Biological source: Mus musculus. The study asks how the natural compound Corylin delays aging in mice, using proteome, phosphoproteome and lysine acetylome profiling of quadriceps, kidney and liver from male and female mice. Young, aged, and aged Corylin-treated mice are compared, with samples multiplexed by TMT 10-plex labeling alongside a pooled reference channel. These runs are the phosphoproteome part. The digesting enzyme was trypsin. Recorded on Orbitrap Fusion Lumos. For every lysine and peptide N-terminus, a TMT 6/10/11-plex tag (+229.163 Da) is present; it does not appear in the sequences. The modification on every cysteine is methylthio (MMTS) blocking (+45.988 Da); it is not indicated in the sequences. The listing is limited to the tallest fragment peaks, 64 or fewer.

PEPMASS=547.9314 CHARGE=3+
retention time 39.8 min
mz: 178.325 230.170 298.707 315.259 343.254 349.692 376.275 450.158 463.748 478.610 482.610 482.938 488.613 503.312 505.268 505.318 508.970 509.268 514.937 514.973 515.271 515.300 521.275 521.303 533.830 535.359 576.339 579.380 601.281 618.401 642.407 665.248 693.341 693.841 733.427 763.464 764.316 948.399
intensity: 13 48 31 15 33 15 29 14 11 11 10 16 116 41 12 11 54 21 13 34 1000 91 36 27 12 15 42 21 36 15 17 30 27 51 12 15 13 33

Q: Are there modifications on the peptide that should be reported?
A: Yes, specifically phosphorylation on S11.

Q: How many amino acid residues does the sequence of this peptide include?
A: 12 residues in total.

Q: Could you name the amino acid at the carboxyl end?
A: Arginine [R].

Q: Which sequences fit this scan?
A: IPRPSVSQGCS[Phospho]R
Estimated confidence: good, 95%

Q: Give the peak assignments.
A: 230.17 (whole tag); 298.71 (b3^2); 315.26 (a1); 343.25 (b1); 450.16 (y4-H3PO4); 515.27 (precursor-H3PO4^3); 576.34 (b9^2); 579.38 (b3-NH3); 601.28 (y11-H3PO4^2); 665.25 (y6-H3PO4); 763.46 (b5-NH3); 764.32 (y7-H3PO4); 948.40 (y9-H3PO4)

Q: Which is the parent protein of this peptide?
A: CLIP-associating protein 2 (Clasp2, Q8BRT1), residues 525 to 536.